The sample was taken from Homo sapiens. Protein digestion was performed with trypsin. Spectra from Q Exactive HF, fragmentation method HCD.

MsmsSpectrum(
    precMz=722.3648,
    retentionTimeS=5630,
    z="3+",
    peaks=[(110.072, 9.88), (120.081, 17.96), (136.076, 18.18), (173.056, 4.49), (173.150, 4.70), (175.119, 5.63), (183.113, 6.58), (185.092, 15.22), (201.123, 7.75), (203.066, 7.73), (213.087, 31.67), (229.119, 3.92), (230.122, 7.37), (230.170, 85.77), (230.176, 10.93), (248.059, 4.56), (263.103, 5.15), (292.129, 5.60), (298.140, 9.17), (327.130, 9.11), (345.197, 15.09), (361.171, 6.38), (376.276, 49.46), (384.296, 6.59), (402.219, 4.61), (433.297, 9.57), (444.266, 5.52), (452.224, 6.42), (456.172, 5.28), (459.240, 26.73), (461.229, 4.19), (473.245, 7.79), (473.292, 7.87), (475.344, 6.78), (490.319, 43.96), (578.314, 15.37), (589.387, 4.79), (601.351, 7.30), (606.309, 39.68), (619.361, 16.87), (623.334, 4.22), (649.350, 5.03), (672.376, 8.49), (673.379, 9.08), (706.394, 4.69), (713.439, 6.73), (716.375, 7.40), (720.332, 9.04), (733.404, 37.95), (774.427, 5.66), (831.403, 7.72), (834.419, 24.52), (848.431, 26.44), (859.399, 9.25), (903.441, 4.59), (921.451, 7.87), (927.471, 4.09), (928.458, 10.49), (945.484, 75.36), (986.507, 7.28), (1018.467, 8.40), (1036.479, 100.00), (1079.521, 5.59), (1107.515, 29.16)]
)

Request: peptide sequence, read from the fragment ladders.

Converting the precursor at m/z 722.3648 (3+) to neutral mass gives 2164.073 Da.

Reading the y ions from the C-terminus, with water plus a proton (19.018) as the start:
y1 376.276: +357.258 = K(+229.16)
y2 490.319: +114.043 = N
y3 619.361: +129.042 = E
y4 733.404: +114.043 = N
y5 848.431: +115.027 = D
y6 945.484: +97.053 = P
Between the last y ion and the whole peptide (MH+): 1219.60 = residues not identified by this step

Stepping through the b ions from the N-terminus, beginning from a proton (1.007):
b1 345.197: +344.190 = D with the terminal +229.16
b2 402.219: +57.022 = G
b3 459.240: +57.021 = G
b4 606.309: +147.069 = F
b6 834.419: +228.110 = maybe D + L/I, or E + V, or M + P; order not shown
b7 921.451: +87.032 = S
b8 1036.479: +115.028 = D
b9 1107.515: +71.036 = A

Across the two ladders, b 1107.515 to the complement of y 945.484: 113.09 = L/I

Result: [TMT6plex]-DGGF{228.110}SDALPDNENK[TMT6plex], incomplete where a mass is shown. Mass does not tell L from I, so L stands for either.

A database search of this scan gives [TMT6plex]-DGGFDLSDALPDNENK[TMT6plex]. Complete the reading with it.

228.110 = DL (calculated 228.111)
Peptide mass: 2164.069 Da (calculated).

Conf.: firm, 99%
Assignments: 120.081 = Imm-F, 183.113 = internal-LS-H2O, 185.092 = internal-PD-CO, 201.123 = internal-LS, 203.066 = internal-SD, 213.087 = internal-PD, 229.119 = internal-DL, 230.170 = intact tag, 263.103 = internal-FD, 327.130 = internal-PDN, 345.197 = b1, 376.276 = y1, 402.219 = b2, 456.172 = internal-PDNE, 459.240 = b3, 473.245 = y6 2+, 473.292 = y2-NH3, 490.319 = y2, 578.314 = a4, 601.351 = y3-H2O, 606.309 = b4, 619.361 = y3, 716.375 = y4-NH3, 733.404 = y4, 831.403 = y5-NH3, 834.419 = b6, 848.431 = y5, 903.441 = b7-H2O, 921.451 = b7, 927.471 = y6-H2O, 928.458 = y6-NH3, 945.484 = y6, 1018.467 = b8-H2O, 1036.479 = b8, 1079.521 = a9, 1107.515 = b9